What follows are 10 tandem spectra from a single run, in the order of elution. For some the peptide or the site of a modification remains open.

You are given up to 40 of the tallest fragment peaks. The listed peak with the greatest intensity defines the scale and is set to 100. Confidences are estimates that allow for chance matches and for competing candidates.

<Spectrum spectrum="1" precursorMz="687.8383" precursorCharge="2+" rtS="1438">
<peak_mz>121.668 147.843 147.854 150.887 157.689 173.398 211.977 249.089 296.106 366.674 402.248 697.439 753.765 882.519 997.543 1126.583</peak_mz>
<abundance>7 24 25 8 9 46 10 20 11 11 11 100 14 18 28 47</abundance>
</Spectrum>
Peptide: TM(+15.99)EDGQPVVAGVR, probability 90%
Peak assignments:
b2 249.09
y4 402.25
y7 697.44
y9 882.52
y10 997.54
y11 1126.58

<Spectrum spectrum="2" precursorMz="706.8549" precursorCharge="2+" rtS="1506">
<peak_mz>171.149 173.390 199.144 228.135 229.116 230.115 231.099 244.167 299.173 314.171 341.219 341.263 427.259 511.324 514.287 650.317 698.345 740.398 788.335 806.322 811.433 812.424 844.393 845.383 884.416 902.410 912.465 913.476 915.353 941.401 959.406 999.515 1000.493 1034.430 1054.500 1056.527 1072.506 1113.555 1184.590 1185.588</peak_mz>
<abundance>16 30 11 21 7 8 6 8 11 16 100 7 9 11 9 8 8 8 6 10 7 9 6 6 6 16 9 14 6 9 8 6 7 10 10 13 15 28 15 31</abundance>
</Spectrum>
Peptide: IN(+0.98)AGGSTANN(+0.98)GIPPK, probability 80%; else IN(+0.98)AGGSTAN(+0.98)NGIPPK, probability 15%
Peak assignments (first sequence):
b2 229.12
y2 244.17
y3 341.22
y5 511.32
y14++ 650.32
p-NH3++ 698.35
y7 740.40
y8 811.43
y9 912.47
b11-H2O 941.40
b11 959.41
y10 999.52
b12-H2O 1054.50
y11 1056.53
b12 1072.51
y12 1113.56
y13 1184.59

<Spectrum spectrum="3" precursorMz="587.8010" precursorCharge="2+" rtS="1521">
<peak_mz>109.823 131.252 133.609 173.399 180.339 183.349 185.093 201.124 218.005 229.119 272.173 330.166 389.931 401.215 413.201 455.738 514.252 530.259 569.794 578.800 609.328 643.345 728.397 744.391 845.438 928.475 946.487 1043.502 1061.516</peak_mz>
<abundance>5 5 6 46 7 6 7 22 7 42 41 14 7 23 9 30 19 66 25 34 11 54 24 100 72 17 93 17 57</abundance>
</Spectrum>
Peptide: IDTTTIEEPR, probability 99%
Peak assignments:
a2 201.12
b2 229.12
y2 272.17
b3 330.17
y3 401.22
b4-H2O 413.20
b5-H2O 514.25
y4 530.26
p-H2O++ 578.80
y5 643.35
y6 744.39
y7 845.44
y8-H2O 928.48
y8 946.49
y9-H2O 1043.50
y9 1061.52

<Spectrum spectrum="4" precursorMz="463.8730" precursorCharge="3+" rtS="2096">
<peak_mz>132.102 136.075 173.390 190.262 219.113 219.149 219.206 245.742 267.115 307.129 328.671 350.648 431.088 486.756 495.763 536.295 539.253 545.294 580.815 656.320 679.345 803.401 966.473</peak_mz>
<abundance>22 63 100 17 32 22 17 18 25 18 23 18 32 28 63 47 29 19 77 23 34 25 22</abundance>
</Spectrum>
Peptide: YMEYFSHWAR, probability 60%
Peak assignments:
immonium Y 136.08
a2 267.12
y5++ 328.67
y8-H2O++ 539.25
y5 656.32
y6 803.40
y7 966.47

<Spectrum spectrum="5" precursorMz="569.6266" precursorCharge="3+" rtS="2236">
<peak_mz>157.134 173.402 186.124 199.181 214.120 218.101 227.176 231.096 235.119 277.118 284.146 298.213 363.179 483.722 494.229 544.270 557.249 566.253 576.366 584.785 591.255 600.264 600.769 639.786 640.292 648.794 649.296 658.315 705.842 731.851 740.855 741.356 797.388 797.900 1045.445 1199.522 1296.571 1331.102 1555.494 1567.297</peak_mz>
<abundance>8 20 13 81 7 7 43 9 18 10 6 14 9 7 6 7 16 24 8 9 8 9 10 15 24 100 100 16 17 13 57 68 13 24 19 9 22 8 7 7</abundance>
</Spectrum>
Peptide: LLALPHQWGGHTTEF, probability 90%
Peak assignments:
a2 199.18
b2 227.18
int(TE) 231.10
int(PH) 235.12
y2-H2O 277.12
b3 298.21
int(PHQ) 363.18
y10-H2O++ 591.26
y10++ 600.26
y10++ M+1 600.77
y11-H2O++ 639.79
y11++ 648.79
y11++ M+1 649.30
y13-H2O++ 731.85
y13++ 740.86
y13++ M+1 741.36
y14++ 797.39
y9-NH3 1045.45
y10 1199.52
y11 1296.57

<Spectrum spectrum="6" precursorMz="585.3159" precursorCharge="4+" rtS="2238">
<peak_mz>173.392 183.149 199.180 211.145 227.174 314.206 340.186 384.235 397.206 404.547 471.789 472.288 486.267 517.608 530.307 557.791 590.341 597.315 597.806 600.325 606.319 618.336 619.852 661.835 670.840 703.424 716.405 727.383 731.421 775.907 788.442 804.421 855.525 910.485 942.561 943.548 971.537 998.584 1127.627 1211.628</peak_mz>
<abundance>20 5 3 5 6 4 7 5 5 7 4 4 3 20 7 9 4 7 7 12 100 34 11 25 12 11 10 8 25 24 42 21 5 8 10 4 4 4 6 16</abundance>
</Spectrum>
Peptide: RQVFSIGPLEPGFGHSVGNALR, probability 99%
Peak assignments:
int(PL-CO) 183.15
int(PL) 211.15
int(PLE) 340.19
b3 384.24
int(GPLE) 397.21
y12+++ 404.55
y15+++ 517.61
y5 530.31
y11++ 557.79
a5 590.34
y12-H2O++ 597.32
y12-NH3++ 597.81
b5-H2O 600.33
y12++ 606.32
b5 618.34
y13-H2O++ 661.84
y13++ 670.84
a6 703.42
y7 716.41
y14++ 727.38
b6 731.42
y15++ 775.91
b7 788.44
y16++ 804.42
y9 910.49
b9 998.58
b10 1127.63
y12 1211.63

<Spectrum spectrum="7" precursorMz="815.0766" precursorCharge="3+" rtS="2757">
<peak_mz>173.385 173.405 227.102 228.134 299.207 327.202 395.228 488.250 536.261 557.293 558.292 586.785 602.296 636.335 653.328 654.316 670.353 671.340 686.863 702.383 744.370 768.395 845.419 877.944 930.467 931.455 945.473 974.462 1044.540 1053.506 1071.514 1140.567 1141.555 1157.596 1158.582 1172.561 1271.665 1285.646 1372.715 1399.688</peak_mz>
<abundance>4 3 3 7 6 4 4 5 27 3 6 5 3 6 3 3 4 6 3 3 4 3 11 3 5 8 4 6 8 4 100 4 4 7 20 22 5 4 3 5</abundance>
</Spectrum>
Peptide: LGGVTQ(+0.98)NPYLNLTPETWYFTK, probability 90%; else LGGVTQN(+0.98)PYLNLTPETWYFTK, probability 5%
Peak assignments (first sequence):
int(PE) 227.10
b3 228.13
a4 299.21
b4 327.20
y3 395.23
int(NPYL) 488.25
y8++ 536.26
b6 557.29
y4 558.29
y9++ 586.79
b7-H2O 653.33
b7 671.34
int(PYLNLT) 702.38
y5 744.37
b8 768.40
y6 845.42
y14-H2O++ 877.94
b9 931.46
y7 974.46
b10 1044.54
y8-H2O 1053.51
y8 1071.51
b11-H2O 1140.57
b11-NH3 1141.56
b11 1158.58
y9 1172.56
b12 1271.67
y10 1285.65
b13 1372.72
y11 1399.69

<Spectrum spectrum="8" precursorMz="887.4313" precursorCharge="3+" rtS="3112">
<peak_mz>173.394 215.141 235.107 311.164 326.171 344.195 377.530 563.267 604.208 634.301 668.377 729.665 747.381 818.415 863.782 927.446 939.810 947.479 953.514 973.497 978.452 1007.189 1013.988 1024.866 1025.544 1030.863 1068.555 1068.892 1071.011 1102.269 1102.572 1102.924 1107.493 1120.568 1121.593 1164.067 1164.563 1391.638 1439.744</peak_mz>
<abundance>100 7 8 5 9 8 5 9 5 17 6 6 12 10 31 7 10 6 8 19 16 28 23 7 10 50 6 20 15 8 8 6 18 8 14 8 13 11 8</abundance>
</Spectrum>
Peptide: WPTIAVIDGPAFGGGLEC(+57.02)ALAC(+57.02)DLR as its M+1 isotope, probability 90%
Peak assignments:
y4 563.27
y5 634.30
b6 668.38
y6 747.38
y7 818.42
b9 953.51
y8 978.45
y9 1107.49
b11 1121.59
y13 1391.64
b15 1439.74

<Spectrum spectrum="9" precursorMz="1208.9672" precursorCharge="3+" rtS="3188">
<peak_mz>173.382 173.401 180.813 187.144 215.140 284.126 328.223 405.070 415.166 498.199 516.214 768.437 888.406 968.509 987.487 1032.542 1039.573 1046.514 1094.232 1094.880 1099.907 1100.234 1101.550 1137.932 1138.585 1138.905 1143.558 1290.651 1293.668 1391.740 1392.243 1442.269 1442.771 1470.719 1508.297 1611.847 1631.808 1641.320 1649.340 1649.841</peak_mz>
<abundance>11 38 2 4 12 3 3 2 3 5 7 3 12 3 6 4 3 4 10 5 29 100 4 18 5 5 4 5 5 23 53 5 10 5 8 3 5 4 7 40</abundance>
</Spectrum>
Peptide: TLIPGEMTPVGGTIALTN(+0.98)IIGTHEPFVDQFDVLK, probability 45%
Peak assignments:
a2 187.14
b2 215.14
b3 328.22
y24++ 1293.67
y26++ 1391.74
y26++ M+1 1392.24
y27++ 1442.27
y27++ M+1 1442.77
y14 1631.81
y31++ 1649.34

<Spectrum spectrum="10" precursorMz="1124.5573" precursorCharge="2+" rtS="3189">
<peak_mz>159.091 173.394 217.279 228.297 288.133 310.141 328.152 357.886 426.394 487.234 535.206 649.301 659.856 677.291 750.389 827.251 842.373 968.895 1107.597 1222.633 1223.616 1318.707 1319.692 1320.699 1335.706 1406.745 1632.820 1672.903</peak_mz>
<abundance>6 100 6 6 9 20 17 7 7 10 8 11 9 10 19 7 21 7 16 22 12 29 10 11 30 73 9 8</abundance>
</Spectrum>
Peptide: LHGVTQNPFLDLAPETWYF, probability 90%
Peak assignments:
immonium W 159.09
int(TW) 288.13
int(PET-H2O) 310.14
int(PET) 328.15
int(QNPF) 487.23
int(PETWY) 677.29
b7 750.39
y6 842.37
b10 1107.60
b11 1222.63
b12 1335.71
b13 1406.75

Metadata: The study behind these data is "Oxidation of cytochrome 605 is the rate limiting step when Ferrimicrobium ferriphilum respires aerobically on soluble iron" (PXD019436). Sample source (organism): Ferrimicrobium acidiphilum DSM 19497. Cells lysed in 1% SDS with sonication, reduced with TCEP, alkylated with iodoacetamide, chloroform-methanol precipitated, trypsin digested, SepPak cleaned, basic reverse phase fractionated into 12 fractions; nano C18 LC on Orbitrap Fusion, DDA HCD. Sample details: run type: fraction series; strain: DSM 19497; material: cells; fraction: basic reverse phase fraction 03. The protease here was trypsin. Instrument: Orbitrap Fusion (fragmentation by HCD).